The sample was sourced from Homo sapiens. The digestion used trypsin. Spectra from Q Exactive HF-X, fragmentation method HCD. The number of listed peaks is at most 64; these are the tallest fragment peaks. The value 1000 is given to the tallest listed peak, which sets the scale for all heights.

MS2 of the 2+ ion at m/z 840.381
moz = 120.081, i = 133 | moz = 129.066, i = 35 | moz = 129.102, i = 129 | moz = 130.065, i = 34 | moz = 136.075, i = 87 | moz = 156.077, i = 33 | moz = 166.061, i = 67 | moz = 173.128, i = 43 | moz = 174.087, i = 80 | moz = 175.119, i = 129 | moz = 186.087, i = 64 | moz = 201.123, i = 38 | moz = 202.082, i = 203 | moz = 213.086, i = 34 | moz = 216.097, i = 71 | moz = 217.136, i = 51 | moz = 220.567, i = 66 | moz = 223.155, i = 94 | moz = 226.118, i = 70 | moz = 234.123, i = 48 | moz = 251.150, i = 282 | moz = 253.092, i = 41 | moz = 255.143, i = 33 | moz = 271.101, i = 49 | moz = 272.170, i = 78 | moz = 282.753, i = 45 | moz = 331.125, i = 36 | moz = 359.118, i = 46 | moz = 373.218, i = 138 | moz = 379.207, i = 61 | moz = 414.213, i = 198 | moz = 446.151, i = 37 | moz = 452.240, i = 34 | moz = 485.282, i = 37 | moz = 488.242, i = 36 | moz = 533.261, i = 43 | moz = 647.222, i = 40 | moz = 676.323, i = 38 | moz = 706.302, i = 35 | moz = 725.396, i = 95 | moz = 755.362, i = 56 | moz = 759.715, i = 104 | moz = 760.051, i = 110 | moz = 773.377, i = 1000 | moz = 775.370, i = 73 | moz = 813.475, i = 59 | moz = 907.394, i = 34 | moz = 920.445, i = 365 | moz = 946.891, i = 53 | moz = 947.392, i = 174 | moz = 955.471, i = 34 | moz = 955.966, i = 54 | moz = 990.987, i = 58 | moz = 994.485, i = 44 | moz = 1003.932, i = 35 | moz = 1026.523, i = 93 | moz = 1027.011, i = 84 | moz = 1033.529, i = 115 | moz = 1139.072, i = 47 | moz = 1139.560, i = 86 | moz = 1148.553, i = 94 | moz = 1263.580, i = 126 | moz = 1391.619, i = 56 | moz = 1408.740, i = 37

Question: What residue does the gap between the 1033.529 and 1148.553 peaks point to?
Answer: A residue mass of 115.027, that of aspartate (D), matches the observed gap of 115.024.

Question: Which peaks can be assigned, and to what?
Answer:
m/z 175.12: y1
m/z 272.17: y2
m/z 373.22: y3
m/z 488.24: y4
m/z 676.32: y6
m/z 773.38: y7
m/z 920.45: y8
m/z 1033.53: y9
m/z 1148.55: y10
m/z 1263.58: y11
m/z 202.08: b2
m/z 647.22: b6
m/z 255.14: y2-NH3
m/z 755.36: y7-H2O
m/z 271.10: b3-H2O
m/z 174.09: a2
m/z 216.10: int SQ
m/z 331.13: int SQD
m/z 359.12: int QDD
m/z 446.15: int SQDD
m/z 120.08: imm. F

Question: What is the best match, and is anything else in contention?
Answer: NSSQDDLFPTSDTPR (firm, 99%)

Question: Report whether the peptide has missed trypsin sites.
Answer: No, none.

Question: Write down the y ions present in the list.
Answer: y1, y2, y3, y4, y6, y7, y8, y9, y10 and y11.

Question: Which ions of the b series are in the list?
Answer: b2 and b6.